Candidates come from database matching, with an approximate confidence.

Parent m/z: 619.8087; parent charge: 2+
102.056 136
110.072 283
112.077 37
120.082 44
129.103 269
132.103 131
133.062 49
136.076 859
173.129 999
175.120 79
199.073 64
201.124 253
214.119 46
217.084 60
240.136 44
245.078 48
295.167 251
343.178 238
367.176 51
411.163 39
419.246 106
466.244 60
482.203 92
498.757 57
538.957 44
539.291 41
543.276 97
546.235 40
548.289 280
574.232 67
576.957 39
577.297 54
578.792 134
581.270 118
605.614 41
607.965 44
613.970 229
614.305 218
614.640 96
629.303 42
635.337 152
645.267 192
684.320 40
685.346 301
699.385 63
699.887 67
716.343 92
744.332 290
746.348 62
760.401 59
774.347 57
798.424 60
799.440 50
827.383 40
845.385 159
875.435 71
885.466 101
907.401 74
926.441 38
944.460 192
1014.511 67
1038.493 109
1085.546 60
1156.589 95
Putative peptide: SLYDTGHAVYL [99%]
Precursor error: +4.0 ppm; Explained intensity: 45%; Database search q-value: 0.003; Observed mass: 1237.603 Da; Termini: one end was not made by the enzyme
Identified fragments: a2 = 173.129; immonium Y = 136.076; immonium H = 110.072; b2 = 201.124; y2 = 295.167; b9 = 944.460; b8 = 845.385; y1 = 132.103; y9 = 1038.493; y8 = 875.435; internal DT-H2O = 199.073; a7 = 746.348; internal DT = 217.084; y7 = 760.401; b7 = 774.347; internal TGHA = 367.176; b8-H2O = 827.383; internal DTGH = 411.163; b9-H2O = 926.441

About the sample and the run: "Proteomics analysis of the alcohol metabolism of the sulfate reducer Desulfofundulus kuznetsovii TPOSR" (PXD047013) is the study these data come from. The sample under study is from Desulfofundulus sp. TPOSR. Sample conditions: strain: TPOSR (DSM 110707); genome: GCF_011393055.1; material: cells; time: mid-exponential phase. Proteolytic enzyme: trypsin. Precursors were fragmented using HCD; instrument: Orbitrap Exploris 480.